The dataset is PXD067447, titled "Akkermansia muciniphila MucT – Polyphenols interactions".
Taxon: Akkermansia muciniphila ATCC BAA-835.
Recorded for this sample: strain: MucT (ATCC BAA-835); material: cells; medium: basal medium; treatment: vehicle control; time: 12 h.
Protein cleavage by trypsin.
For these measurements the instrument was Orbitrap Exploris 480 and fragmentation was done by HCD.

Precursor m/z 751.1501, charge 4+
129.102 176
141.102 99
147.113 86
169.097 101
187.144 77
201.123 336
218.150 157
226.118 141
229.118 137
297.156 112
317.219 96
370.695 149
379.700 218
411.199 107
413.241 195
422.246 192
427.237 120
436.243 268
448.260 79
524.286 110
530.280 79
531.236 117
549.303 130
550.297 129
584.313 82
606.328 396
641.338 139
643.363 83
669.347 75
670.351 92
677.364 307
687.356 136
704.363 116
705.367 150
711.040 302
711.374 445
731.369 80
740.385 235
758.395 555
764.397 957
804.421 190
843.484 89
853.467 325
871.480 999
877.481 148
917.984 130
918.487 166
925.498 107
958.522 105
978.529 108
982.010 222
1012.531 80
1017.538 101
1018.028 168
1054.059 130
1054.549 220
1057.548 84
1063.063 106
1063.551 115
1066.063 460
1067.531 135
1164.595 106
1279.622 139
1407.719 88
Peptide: EVLAHHAIPAGANLTVKDGETISAGTMVAK (confident)
Mods: none; Formula: C130H217N37O42S; Share of listed intensity explained: 88%; Bonds covered: 24 of 29; Neutral mass: 3000.571 Da; Residues whose order the peaks leave open: E1-V2, L3-A4, G11-A12, T15-V16, G19-E20
Fragment annotation: 129.102 = y1-H2O, 141.102 = internal-PA-CO, 147.113 = y1, 169.097 = internal-PA, 201.123 = a2, 218.150 = y2, 226.118 = internal-PAG, 229.118 = b2, 297.156 = internal-PAGA, 317.219 = y3, 370.695 = b7-H2O(2+), 379.700 = b7(2+), 411.199 = internal-PAGAN, 413.241 = b4, 427.237 = b8-H2O(2+), 436.243 = b8(2+), 448.260 = y4, 524.286 = internal-PAGANL, 549.303 = y5, 550.297 = b5, 584.313 = b12(2+), 606.328 = y6, 641.338 = b13(2+), 669.347 = b6-H2O, 677.364 = y7, 687.356 = b6, 704.363 = y14(2+), 711.040 = y22(3+), 711.374 = y22(3+) iso1, 740.385 = b7-H2O, 758.395 = b7, 764.397 = y8, 804.421 = y16(2+), 843.484 = a8, 853.467 = b8-H2O, 871.480 = b8, 877.481 = y9, 917.984 = y18(2+), 918.487 = y18(2+) iso1, 978.529 = y10, 982.010 = y20(2+), 1012.531 = b20(2+), 1017.538 = y21(2+), 1054.059 = b21-H2O(2+), 1054.549 = b21-NH3(2+), 1057.548 = y22-NH3(2+), 1063.063 = b21(2+), 1066.063 = y22(2+), 1164.595 = y12, 1279.622 = y13, 1407.719 = y14